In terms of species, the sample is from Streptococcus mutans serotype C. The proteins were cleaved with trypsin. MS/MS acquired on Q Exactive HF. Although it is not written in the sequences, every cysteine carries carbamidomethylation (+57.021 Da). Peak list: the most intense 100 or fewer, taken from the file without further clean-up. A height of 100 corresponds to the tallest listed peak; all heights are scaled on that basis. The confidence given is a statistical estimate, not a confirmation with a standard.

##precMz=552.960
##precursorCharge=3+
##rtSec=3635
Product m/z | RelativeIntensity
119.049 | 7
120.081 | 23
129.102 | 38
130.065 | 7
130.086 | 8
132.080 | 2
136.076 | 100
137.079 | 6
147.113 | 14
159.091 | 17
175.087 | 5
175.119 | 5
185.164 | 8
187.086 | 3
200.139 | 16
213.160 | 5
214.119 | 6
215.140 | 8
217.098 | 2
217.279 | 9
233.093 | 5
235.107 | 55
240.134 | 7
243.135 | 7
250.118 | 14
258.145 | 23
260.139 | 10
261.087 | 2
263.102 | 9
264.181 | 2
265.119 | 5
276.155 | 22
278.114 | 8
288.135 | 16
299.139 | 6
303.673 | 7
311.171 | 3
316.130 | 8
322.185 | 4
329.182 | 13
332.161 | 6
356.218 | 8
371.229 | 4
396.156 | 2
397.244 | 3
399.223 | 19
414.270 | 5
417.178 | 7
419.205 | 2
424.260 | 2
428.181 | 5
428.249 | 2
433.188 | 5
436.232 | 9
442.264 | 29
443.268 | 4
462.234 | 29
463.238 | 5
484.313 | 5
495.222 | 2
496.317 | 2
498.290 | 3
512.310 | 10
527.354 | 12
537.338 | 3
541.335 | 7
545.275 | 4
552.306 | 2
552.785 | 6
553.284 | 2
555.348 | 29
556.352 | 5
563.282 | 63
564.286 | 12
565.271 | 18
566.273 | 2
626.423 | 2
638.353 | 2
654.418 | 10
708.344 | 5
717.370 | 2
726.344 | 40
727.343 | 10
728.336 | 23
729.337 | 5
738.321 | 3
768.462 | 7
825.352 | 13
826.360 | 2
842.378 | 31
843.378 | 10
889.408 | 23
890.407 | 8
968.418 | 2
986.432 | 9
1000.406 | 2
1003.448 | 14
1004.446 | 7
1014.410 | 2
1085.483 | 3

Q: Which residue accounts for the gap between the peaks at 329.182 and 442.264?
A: Difference 113.082, in line with leucine or isoleucine (L/I) (residue mass 113.084).

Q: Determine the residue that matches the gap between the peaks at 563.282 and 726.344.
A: Taking the difference yields 163.062, in agreement with tyrosine (Y), residue mass 163.063.

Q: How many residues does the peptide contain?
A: 13 residues long.

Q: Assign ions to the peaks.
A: 147.113 y(1), 276.155 y(2), 462.234 y(3), 563.282 y(4), 726.344 y(5), 889.408 y(6), 1003.448 y(7), 200.139 b(2), 329.182 b(3), 442.264 b(4), 555.348 b(5), 654.418 b(6), 768.462 b(7), 129.102 y(1)-H2O, 130.086 y(1)-NH3, 258.145 y(2)-H2O, 545.275 y(4)-H2O, 986.432 y(7)-NH3, 1085.483 y(8)-NH3, 311.171 b(3)-H2O, 537.338 b(5)-H2O, 414.270 a(4), 527.354 a(5), 626.423 a(6), 185.164 int(IV-CO), 213.160 int(IV), 214.119 int(VN), 215.140 int(EI-CO), 243.135 int(EI), 250.118 int(NY-CO), 260.139 int(TW-CO), 265.119 int(YT), 278.114 int(NY), 288.135 int(TW), 316.130 int(WE), 356.218 int(EII), 371.229 int(KEI), 417.178 int(TWE), 428.181 int(YYT), 484.313 int(KEII), 136.076 Y immonium, 159.091 W immonium, 137.079 Y immonium iso1, 443.268 b(4) iso1, 463.238 y(3) iso1, 556.352 b(5) iso1, 564.286 y(4) iso1, 727.343 y(5) iso1, 890.407 y(6) iso1, 1004.446 y(7) iso1

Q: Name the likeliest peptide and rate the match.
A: AKEIIVNYYTWEK (confidence 0.99)
Likely co-fragmented peptide: DFNYENFR (2+, m/z 552.74): 175.119 y(1), 263.102 b(2), 322.185 y(2), 436.232 y(3), 565.271 y(4), 728.336 y(5), 842.378 y(6)